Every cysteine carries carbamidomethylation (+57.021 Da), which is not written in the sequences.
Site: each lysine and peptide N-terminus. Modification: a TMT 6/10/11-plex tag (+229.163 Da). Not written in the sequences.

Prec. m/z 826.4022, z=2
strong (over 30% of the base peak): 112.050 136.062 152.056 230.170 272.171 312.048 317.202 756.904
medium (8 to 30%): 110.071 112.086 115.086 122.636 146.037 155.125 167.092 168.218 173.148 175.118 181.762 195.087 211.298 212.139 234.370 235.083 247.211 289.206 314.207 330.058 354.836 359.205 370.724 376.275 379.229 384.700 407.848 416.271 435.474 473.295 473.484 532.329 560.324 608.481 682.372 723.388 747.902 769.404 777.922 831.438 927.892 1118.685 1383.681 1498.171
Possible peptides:
1) SVGSVGDS[Phospho]PREPR [0.99]
Theoretical neutral mass: 1650.7930 Da | Precursor mass error: -1.9 ppm | Intensity explained: 27% | Backbone bonds with an ion: 7 of 12 | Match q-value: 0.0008 | From protein: Zinc finger CCCH domain-containing protein 3 (ZC3H3, Q8IXZ2) | Protein positions: 204-216 | Measured neutral mass: 1650.790 Da | Order taken from the database: V5-D7, S8-E11
Peak identities: 230.17 whole tag; 317.20 b1; 272.17 y2; 175.12 y1; 473.30 b3; 831.44 b7; 112.09 R-NH3 immonium; 723.39 y6-H3PO4; 560.32 b4; 289.21 a1; 532.33 a4; 416.27 b2

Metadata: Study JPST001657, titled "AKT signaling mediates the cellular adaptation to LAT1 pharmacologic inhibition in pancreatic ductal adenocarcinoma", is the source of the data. The sample was prepared from Homo sapiens. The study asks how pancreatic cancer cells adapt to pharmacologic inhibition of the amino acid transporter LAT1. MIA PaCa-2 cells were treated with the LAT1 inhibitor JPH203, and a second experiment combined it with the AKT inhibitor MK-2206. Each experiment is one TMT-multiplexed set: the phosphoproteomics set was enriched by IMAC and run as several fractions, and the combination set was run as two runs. Enzymatic digestion was performed using trypsin. MS used: Q Exactive.